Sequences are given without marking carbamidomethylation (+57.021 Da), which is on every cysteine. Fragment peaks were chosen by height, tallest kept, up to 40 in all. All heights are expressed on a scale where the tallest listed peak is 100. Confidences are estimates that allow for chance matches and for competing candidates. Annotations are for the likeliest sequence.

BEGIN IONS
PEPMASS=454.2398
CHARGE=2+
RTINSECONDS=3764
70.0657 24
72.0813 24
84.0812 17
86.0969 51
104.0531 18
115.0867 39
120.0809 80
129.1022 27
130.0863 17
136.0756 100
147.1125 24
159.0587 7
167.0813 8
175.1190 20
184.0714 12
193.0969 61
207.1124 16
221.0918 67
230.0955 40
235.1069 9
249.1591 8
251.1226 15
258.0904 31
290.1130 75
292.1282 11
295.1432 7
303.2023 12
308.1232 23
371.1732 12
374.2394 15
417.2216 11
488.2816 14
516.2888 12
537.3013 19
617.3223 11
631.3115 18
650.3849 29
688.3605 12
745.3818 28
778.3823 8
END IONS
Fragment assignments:
147.1125,y1
303.2023,y3
374.2394,y4
537.3013,y5
650.3849,y6
258.0904,b2
371.1732,b3
129.1022,y1-H2O
130.0863,y1-NH3
70.0657,a1
230.0955,a2
292.1282,YAG internal
72.0813,V immonium
84.0812,K-NH3 immonium
86.0969,L/I immonium
136.0756,Y immonium
Assignment: (+26)-ACLYAGVK, strong
Error: +1.9 ppm
Intensity explained: 44%
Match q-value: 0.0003
Precursor neutral mass: 906.465 Da
Stretches of unproven order: A1-C2, G6-V7

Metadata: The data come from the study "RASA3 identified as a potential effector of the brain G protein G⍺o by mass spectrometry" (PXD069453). Sample: Mus musculus. Conditions of this sample: material: whole brain lysate immunoprecipitate; treatment: anti-Gαo IP, GDP; dose: 100 µM nucleotide; extract: gel plug in-gel tryptic digest. The proteins underwent trypsin digestion. The fragmentation method was HCD, and the measurements were made on Q Exactive Plus.